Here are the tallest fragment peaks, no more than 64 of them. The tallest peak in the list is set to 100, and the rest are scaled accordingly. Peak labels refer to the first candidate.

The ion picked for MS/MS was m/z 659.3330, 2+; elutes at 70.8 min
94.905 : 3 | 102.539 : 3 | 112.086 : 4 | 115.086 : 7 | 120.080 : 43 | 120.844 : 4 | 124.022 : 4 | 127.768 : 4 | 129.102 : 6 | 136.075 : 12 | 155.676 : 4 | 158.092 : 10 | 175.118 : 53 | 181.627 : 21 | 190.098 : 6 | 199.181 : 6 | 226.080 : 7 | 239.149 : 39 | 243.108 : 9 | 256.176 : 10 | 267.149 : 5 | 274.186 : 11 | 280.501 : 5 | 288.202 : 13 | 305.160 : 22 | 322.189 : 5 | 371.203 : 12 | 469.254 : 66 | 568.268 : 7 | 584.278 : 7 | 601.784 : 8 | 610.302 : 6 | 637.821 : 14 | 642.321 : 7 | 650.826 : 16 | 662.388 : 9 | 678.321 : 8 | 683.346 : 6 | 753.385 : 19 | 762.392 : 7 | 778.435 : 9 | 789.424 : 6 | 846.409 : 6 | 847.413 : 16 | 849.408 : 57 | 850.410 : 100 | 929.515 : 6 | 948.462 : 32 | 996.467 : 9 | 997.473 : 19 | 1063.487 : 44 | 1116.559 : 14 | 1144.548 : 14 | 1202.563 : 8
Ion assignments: [(112.09, "imm(R-NH3)"), (120.08, "imm(F)"), (136.08, "imm(Y)"), (158.09, "y1-NH3"), (175.12, "y1"), (239.15, "b2-NH3"), (256.18, "b2"), (305.16, "y2-NH3"), (322.19, "y2"), (371.20, "b3"), (469.25, "y3"), (584.28, "y4"), (683.35, "y5"), (846.41, "y6"), (849.41, "b7"), (996.47, "b8")]
Match: VRDTYVDFFR
Assignment confidence: very high
Chemical formula: C61H88N16O17
Calculated mass: 1316.6513 Da
Precursor error: +0.1 ppm
Backbone bonds with an ion: 8 of 9
Order taken from the database: V1-R2

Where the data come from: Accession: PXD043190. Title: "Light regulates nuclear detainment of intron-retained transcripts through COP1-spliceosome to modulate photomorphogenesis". Organism of origin: Arabidopsis thaliana. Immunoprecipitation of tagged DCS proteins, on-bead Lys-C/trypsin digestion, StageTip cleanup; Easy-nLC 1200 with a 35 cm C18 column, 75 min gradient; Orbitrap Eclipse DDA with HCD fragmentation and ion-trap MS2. The protein sample was treated with trypsin for digestion. The fragments were produced by HCD.